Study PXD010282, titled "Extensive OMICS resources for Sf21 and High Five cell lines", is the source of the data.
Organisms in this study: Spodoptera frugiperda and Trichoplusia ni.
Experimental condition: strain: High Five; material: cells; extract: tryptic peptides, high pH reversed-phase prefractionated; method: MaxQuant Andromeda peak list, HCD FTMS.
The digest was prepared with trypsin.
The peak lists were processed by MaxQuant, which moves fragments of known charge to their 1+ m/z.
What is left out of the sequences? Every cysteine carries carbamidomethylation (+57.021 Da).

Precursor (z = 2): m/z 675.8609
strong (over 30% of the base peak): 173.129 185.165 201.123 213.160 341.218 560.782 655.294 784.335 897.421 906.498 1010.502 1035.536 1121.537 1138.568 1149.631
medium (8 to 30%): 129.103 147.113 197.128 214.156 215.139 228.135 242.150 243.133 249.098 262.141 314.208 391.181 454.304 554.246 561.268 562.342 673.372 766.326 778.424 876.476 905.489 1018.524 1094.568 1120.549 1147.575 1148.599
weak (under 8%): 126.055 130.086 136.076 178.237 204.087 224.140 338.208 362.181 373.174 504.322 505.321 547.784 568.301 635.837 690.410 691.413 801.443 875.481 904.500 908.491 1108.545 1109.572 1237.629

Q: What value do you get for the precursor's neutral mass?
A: It comes to 1349.707 Da, via (m/z − 1.00728) × 2.

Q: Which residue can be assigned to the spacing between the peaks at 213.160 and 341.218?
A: The separation is 128.058, consistent with glutamine (Q) at residue mass 128.059.

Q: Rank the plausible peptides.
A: IVQLLETYEDK - 0.99

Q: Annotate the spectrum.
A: [(147.113, "y_1+"), (262.141, "y_2+"), (391.181, "y_3+"), (554.246, "y_4+"), (655.294, "y_5+"), (784.335, "y_6+"), (897.421, "y_7+"), (1010.502, "y_8+"), (1138.568, "y_9+"), (1237.629, "y_10+"), (213.160, "b_2+"), (341.218, "b_3+"), (454.304, "b_4+"), (129.103, "y_1-H2O+"), (130.086, "y_1-NH3+"), (373.174, "y_3-H2O+"), (766.326, "y_6-H2O+"), (1120.549, "y_9-H2O+"), (1121.537, "y_9-NH3+"), (560.782, "y_9-H2O++"), (561.268, "y_9-NH3++"), (185.165, "a_2+"), (214.156, "QL-CO internal"), (215.139, "LE-CO internal"), (228.135, "VQ internal"), (242.150, "QL internal"), (243.133, "LE internal"), (136.076, "Y immonium")]